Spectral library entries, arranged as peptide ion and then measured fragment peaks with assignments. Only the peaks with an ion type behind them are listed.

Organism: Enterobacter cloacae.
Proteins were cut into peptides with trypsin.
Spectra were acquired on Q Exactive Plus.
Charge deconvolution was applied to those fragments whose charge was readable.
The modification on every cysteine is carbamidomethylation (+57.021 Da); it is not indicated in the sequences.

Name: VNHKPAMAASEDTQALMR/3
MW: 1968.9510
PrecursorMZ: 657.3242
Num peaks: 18
158.092 14 y1-NH3+
175.119 100 y1+
306.159 6 y2+
351.178 12 b3+
419.244 8 y3+
460.739 5 b9++
479.270 5 b4+
490.283 22 y4+
617.299 5 b12-H2O++
618.340 14 y5+
719.388 33 y6+
834.417 48 y7+
849.440 17 b8+
963.463 25 y8+
1032.474 6 y9-H2O+
1050.487 41 y9+
1121.535 19 y10+
1192.571 4 y11+
Probability: 0.99

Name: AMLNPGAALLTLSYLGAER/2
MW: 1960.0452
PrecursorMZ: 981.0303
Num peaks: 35
155.082 2 internal PG
175.090 9 a2+
175.119 6 y1+
200.139 2 internal LN-CO
203.085 17 b2+
226.119 6 internal PGA
228.135 7 internal LN
297.158 11 internal PGAA
304.163 3 y2+
316.169 7 b3+
359.175 2 internal MLN
410.241 9 internal PGAAL
430.211 4 b4+
432.221 7 y4+
523.325 5 internal PGAALL
545.306 4 y5+
567.259 7 b6-NH3+
638.295 3 b7-NH3+
655.322 2 b7+
708.368 6 y6+
726.355 3 b8+
757.423 2 y15-H2O++
795.401 21 y7+
822.413 2 b9-NH3+
839.446 4 b9+
908.482 16 y8+
1009.532 42 y9+
1122.616 40 y10+
1235.702 30 y11+
1306.739 31 y12+
1377.776 12 y13+
1434.795 14 y14+
1513.834 2 y15-H2O+
1531.849 100 y15+
1645.896 4 y16+
Probability: 0.99

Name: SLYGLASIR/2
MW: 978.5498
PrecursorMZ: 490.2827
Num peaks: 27
86.097 62 immonium L/I
112.087 2 immonium R-NH3
136.076 72 immonium Y
143.118 9 internal GL-CO
157.134 3 internal LA-CO
158.093 2 y1-NH3+
171.112 3 internal GL
173.129 100 a2+
175.119 15 y1+
183.113 1 b2-H2O+
185.129 2 internal LA
193.098 2 internal YG-CO
201.124 28 b2+
221.092 8 internal YG
271.177 2 y2-NH3+
288.204 2 y2+
334.176 3 internal LYG
358.209 2 y3-NH3+
375.236 9 y3+
403.198 2 b4-H2O+
421.209 2 b4+
429.247 2 y4-NH3+
446.273 27 y4+
559.357 15 y5+
616.379 72 y6+
762.417 1 y7-NH3+
779.442 89 y7+
Probability: 0.99

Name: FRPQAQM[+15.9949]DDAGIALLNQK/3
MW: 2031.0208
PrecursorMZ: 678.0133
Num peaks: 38
147.112 5 y1+
157.134 8 internal IA-CO
185.129 5 internal IA
226.120 8 internal PQ
228.135 4 internal LN
242.150 5 internal AGI
243.109 5 internal NQ
257.162 6 y2-H2O+
258.145 9 y2-NH3+
263.070 6 internal M[+15.9949]D
275.171 9 y2+
287.151 38 b2-NH3+
304.177 37 b2+
372.187 9 y3-NH3+
378.097 6 internal M[+15.9949]DD
389.215 34 y3+
485.274 4 y4-NH3+
502.301 33 y4+
529.288 16 b4+
572.333 8 a5+
588.756 8 b10++
600.327 11 b5+
615.385 37 y5+
686.420 100 y6+
687.281 4 internal PQAQM[+15.9949]D
728.385 44 b6+
799.512 13 y7+
856.528 48 y8+
875.420 16 b7+
927.571 13 y9+
1041.474 6 b9-CH4SO+
1105.474 23 b9+
1157.616 4 y11+
1169.535 14 b11-CH4SO+
1176.518 6 b10+
1215.522 8 b11-H2O+
1233.534 66 b11+
1417.654 5 b13+
Probability: 0.99